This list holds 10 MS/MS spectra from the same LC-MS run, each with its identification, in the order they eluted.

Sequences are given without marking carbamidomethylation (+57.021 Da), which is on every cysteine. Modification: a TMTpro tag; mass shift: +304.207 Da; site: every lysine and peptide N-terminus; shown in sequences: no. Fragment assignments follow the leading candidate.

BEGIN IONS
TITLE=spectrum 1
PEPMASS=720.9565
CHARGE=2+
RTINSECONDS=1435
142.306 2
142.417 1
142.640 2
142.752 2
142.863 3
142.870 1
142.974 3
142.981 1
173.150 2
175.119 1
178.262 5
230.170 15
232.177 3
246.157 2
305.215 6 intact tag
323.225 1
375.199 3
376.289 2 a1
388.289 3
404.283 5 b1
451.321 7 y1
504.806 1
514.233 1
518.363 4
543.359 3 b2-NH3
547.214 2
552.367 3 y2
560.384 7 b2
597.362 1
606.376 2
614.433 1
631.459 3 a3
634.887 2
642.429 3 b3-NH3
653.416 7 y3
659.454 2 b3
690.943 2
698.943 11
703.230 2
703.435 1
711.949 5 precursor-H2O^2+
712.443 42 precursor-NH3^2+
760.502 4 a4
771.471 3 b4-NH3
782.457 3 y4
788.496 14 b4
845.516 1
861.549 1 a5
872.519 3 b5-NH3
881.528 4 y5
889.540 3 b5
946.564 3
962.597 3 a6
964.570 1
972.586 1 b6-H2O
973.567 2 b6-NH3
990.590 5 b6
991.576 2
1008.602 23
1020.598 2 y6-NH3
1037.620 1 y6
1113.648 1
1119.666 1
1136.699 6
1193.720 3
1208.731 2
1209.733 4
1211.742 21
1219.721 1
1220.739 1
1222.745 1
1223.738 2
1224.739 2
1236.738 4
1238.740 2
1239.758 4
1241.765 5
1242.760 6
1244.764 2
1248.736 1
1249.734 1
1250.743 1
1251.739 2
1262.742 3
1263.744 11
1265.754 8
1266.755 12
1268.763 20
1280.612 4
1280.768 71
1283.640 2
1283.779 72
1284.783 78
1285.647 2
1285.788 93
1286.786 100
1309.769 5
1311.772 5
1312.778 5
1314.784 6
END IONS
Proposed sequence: VRVETTK [99%]
Chemical formula: C51[13C]14H115N13[15N]4O18 | Calculated mass: 1439.8957 Da | Error: +1.9 ppm | Backbone bonds with an ion: 6 of 6 | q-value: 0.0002

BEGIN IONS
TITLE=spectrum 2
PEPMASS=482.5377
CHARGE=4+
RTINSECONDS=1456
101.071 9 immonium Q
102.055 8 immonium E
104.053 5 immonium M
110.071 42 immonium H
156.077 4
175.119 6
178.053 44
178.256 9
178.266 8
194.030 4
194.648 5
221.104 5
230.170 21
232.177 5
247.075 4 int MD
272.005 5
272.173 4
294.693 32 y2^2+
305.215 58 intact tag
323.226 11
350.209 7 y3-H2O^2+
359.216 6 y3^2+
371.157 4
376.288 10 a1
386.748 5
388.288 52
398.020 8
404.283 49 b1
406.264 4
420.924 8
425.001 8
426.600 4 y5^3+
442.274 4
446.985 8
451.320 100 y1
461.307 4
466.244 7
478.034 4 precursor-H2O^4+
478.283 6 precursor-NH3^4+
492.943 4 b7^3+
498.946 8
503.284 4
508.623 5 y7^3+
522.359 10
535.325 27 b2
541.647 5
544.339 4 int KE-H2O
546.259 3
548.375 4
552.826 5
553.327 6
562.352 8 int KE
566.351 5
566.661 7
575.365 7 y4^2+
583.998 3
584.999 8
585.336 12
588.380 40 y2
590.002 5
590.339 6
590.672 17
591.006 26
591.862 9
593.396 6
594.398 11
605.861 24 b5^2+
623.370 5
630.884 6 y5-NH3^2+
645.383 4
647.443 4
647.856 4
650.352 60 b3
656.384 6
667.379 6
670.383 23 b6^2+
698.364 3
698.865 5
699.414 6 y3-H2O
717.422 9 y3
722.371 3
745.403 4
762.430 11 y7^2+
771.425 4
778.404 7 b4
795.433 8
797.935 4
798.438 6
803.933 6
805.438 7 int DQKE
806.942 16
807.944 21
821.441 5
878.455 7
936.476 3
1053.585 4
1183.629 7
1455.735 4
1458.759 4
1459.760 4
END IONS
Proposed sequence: VMDQKEHK [99%]
Chemical formula: C66[13C]21H146N16[15N]6O23S | Calculated mass: 1926.1179 Da | Error: +2.0 ppm | Backbone bonds with an ion: 7 of 7 | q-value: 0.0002

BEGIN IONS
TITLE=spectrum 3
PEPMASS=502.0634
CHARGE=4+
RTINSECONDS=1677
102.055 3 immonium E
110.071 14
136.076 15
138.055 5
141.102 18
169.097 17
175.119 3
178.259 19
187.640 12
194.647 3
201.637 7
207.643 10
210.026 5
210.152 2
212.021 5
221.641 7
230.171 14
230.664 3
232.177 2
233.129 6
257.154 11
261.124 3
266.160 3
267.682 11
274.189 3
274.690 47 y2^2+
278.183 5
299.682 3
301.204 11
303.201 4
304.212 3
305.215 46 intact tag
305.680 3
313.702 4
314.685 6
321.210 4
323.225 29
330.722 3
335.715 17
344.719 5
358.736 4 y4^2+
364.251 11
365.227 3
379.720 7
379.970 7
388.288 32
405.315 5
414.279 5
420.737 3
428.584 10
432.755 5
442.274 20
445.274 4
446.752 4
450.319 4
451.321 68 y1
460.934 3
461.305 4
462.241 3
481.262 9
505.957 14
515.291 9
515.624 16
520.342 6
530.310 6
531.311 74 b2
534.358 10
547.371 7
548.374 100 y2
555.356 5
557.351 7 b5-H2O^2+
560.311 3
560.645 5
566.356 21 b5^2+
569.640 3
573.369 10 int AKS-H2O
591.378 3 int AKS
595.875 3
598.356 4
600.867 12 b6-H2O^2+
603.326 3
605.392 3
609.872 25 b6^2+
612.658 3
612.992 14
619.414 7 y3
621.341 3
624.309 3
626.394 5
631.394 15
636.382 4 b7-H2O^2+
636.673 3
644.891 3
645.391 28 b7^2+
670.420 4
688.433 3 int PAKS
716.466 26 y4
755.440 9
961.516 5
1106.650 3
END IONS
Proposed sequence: PEPAKSAPAPK [99%]
Chemical formula: C73[13C]21H156N16[15N]6O24 | Calculated mass: 2004.2189 Da | Error: +2.8 ppm | Backbone bonds with an ion: 7 of 10 | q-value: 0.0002

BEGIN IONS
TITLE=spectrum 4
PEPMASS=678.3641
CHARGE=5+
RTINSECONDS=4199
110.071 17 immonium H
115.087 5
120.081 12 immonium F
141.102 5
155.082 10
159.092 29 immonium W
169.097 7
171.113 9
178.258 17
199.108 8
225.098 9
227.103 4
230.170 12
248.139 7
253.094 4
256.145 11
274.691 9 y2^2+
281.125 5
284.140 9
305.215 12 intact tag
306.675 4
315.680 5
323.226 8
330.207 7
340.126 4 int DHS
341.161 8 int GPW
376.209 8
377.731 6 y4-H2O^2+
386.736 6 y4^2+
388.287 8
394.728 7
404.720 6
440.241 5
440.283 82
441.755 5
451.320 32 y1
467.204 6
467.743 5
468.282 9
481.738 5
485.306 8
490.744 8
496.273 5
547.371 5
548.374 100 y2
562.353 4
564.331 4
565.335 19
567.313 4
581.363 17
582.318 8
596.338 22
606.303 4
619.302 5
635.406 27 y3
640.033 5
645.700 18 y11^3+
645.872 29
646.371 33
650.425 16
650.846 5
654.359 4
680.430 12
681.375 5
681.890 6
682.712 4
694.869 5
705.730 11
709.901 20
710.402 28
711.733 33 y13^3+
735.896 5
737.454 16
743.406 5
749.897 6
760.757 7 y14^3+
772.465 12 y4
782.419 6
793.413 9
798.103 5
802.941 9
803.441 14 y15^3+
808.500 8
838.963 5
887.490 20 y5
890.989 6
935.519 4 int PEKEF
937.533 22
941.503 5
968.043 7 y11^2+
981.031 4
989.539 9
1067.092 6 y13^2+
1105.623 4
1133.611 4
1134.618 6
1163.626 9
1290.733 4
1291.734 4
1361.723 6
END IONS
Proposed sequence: GDGPWYQFPTPEKEFIDHSPK [90%]
Chemical formula: C140[13C]21H234N30[15N]6O43 | Calculated mass: 3386.7757 Da | Error: +2.5 ppm | Backbone bonds with an ion: 9 of 20 | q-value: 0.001

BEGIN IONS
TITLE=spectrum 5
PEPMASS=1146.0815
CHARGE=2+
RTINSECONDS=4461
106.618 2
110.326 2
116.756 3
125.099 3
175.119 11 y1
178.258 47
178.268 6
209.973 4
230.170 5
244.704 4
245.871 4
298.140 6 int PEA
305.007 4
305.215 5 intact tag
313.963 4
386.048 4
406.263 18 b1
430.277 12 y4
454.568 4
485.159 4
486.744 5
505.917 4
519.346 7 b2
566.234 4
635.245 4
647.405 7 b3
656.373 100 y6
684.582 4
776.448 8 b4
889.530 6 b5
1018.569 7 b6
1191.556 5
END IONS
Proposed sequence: TLQELEEMQNDPEAIAR [99%]
Chemical formula: C90[13C]7H160N24[15N]2O35S | Calculated mass: 2290.1436 Da | Error: +2.1 ppm | Backbone bonds with an ion: 9 of 16 | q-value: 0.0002

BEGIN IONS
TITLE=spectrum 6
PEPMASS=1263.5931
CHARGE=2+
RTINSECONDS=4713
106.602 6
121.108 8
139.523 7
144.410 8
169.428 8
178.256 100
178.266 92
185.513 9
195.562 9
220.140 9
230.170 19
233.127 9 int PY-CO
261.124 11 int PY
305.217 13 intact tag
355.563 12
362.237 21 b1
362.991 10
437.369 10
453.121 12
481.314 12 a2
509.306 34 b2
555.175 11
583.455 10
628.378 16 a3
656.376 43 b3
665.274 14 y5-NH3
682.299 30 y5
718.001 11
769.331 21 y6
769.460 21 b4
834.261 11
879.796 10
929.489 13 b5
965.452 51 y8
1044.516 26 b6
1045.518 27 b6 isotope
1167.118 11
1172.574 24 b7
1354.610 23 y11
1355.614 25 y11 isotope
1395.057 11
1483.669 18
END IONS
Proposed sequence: GFFICDQPYEPVSPYSCR [99%]
Chemical formula: C108[13C]7H165N25[15N]2O33S2 | Calculated mass: 2525.1680 Da | Error: +1.4 ppm | Backbone bonds with an ion: 10 of 17 | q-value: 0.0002

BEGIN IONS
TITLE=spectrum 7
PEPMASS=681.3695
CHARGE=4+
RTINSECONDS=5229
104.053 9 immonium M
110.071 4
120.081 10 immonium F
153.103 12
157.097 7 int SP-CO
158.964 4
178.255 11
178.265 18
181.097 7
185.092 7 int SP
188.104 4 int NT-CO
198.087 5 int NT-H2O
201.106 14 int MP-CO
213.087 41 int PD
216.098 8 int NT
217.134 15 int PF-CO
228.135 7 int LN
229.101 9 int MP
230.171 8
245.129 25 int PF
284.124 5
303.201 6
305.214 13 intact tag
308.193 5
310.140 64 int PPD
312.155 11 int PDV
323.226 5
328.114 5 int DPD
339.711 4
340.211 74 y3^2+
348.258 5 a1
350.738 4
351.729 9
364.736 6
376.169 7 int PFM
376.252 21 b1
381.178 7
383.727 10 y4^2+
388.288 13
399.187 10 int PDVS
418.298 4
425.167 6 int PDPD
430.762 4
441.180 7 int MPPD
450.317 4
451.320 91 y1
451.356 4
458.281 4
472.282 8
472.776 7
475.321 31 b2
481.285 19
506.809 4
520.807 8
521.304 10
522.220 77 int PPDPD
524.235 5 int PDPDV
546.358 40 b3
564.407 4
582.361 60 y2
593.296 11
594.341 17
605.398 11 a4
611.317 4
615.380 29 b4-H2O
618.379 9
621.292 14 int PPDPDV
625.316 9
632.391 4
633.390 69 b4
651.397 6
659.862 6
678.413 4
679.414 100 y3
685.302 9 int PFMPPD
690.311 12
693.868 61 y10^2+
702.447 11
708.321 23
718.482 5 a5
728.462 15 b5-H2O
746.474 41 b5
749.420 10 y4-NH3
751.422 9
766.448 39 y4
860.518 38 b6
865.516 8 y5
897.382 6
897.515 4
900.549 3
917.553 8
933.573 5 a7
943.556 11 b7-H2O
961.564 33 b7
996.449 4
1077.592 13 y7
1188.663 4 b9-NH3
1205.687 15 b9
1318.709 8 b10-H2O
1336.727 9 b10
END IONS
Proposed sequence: AVASLNTPFMPPDPDVSPMK [99%]
Chemical formula: C110[13C]14H198N24[15N]4O35S2 | Calculated mass: 2721.4367 Da | Error: +4.5 ppm | Backbone bonds with an ion: 15 of 19 | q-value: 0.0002

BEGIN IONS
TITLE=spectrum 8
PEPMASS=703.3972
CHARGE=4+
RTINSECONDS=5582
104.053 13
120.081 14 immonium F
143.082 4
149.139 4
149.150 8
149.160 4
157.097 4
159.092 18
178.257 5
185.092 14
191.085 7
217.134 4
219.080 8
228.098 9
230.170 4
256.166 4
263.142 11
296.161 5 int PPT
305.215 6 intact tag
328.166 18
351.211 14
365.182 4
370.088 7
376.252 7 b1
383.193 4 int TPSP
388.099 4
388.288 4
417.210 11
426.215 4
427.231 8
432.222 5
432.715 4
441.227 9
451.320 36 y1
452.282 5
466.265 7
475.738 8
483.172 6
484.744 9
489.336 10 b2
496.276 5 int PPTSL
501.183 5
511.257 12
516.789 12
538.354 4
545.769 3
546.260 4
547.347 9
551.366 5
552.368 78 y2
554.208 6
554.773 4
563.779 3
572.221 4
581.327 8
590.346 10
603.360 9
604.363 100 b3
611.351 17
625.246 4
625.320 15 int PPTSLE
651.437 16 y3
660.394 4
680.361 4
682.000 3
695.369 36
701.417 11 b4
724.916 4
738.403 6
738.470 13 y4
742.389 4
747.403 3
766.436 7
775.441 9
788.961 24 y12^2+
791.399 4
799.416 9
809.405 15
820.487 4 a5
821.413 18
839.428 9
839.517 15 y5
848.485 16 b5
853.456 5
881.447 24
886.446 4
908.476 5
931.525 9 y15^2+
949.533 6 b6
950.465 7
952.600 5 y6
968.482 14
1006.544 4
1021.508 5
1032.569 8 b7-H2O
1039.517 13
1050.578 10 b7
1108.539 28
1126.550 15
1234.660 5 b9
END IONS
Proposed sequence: ALDPFTTPSPPTSLEITSVTK [99%]
Chemical formula: C115[13C]14H210N24[15N]4O40 | Calculated mass: 2809.5610 Da | Error: -0.5 ppm | Backbone bonds with an ion: 14 of 20 | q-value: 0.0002

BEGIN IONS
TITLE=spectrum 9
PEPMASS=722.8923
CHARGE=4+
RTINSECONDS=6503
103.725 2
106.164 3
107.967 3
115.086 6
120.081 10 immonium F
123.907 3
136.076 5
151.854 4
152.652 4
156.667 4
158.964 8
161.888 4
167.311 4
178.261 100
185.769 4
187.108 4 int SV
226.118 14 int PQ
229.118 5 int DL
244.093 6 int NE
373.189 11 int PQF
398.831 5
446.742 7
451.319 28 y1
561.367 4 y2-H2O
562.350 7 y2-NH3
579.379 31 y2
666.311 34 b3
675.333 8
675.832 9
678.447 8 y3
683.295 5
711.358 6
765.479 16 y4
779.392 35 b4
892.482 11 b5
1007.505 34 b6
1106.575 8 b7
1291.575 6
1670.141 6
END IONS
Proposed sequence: DMDLIDVNEAFAPQFLSVQK [90%]
Chemical formula: C118[13C]14H208N26[15N]4O39S | Calculated mass: 2887.5287 Da | Error: +3.9 ppm | Backbone bonds with an ion: 9 of 19 | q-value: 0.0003

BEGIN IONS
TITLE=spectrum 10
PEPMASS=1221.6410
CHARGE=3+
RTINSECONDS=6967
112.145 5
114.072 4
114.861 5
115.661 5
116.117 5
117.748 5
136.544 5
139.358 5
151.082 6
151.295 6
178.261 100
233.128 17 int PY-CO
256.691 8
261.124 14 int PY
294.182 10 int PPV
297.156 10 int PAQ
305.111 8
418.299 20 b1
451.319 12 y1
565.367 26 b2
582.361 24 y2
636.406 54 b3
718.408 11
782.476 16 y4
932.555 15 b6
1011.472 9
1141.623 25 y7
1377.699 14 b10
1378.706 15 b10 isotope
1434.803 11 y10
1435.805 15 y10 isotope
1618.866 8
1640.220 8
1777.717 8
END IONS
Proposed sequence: LFAPAQSQDDPYLSIYDPPVPDFTVMK [90%]
Chemical formula: C158[13C]14H258N32[15N]4O49S | Calculated mass: 3661.8875 Da | Error: +3.7 ppm | Backbone bonds with an ion: 10 of 26 | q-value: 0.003

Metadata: The sample analysed here came from Mus musculus. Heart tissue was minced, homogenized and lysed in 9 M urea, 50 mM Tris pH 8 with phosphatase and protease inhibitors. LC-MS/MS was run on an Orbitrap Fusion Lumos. The sample: material: heart. Enzyme used for proteolysis: trypsin. Spectra were recorded on Orbitrap Fusion Lumos using HCD fragmentation.